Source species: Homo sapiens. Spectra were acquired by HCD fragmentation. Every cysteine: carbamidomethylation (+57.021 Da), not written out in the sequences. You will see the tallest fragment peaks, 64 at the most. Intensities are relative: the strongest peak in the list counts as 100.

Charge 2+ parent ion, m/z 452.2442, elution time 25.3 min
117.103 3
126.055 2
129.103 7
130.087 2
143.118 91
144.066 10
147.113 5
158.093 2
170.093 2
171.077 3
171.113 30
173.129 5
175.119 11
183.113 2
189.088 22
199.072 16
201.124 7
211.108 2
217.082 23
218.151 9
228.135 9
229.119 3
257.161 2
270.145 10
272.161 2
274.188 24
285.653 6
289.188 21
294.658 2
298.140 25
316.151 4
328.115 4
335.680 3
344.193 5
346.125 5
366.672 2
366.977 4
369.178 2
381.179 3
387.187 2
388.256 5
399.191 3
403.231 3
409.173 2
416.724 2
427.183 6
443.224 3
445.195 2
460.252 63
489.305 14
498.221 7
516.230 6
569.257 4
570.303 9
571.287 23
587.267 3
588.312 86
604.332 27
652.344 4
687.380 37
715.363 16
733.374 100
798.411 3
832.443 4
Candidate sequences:
* AVEDTVAAK | very strong, 99%
Precursor error: +3.2 ppm
Explained intensity: 45%
Protein match: Ketimine reductase mu-crystallin (CRYM, Q14894)
Neutral mass: 902.474 Da
Peak identities:
y7: 733.374
a2: 143.118
b2: 171.113
y6: 604.332
y3: 289.188
y7-H2O: 715.363
y5: 489.305
y2: 218.151
b5-H2O: 498.221
y2-NH3: 201.124
y1-H2O: 129.103
b5: 516.230
y4: 388.256
y1: 147.113
internal-EDT: 346.125
internal-EDT-H2O: 328.115
y8: 832.443
internal-VE: 229.119
internal-DTVA: 387.187
internal-VE-H2O: 211.108
internal-VEDT: 445.195
y1-NH3: 130.087
a3: 272.161
y8++: 416.724
Looks chimeric with: DTVQGEVR, 2+, precursor 452.23. Ions: y1 175.119, b2 217.082, y2 274.188, b3 316.151, y3 403.231, y4 460.252, y5 588.312, y6 687.380